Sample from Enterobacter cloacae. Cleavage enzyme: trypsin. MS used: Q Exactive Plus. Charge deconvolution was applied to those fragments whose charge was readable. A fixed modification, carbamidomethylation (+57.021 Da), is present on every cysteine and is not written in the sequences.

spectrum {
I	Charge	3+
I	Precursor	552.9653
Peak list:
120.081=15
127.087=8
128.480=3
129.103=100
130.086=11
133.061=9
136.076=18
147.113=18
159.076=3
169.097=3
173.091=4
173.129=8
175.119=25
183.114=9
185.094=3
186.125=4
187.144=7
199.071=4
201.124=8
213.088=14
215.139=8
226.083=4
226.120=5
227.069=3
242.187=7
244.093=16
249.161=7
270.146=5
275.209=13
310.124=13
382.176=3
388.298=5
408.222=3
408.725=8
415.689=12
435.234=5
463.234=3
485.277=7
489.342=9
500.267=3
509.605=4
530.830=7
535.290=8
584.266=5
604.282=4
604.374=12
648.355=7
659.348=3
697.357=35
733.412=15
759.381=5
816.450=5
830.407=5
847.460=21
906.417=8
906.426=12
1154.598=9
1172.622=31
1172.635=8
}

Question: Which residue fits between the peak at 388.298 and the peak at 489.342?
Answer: The spacing comes out at 101.044. That corresponds to threonine (T), residue mass 101.048.

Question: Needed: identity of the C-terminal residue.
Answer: K, that is, lysine.

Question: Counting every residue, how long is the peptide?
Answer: 14 residues in total.

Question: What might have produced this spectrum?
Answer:
- LKDQPDLNEDTIKK, high, 99%

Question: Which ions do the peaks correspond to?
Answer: y1-H2O (129.10), y1-NH3 (130.09), y1 (147.11), b2 (242.19), y2 (275.21), y3 (388.30), b4 (485.28), y4 (489.34), y5 (604.37), b6 (697.36), y6 (733.41), y7 (847.46), y10-H2O (1154.60), y10 (1172.62)

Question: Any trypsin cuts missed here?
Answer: 2 left uncut: after K2 and K13.

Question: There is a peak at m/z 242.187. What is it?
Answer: At m/z 242.187 the ion is b2, which denotes the first 2 residues (LK), charge 1+.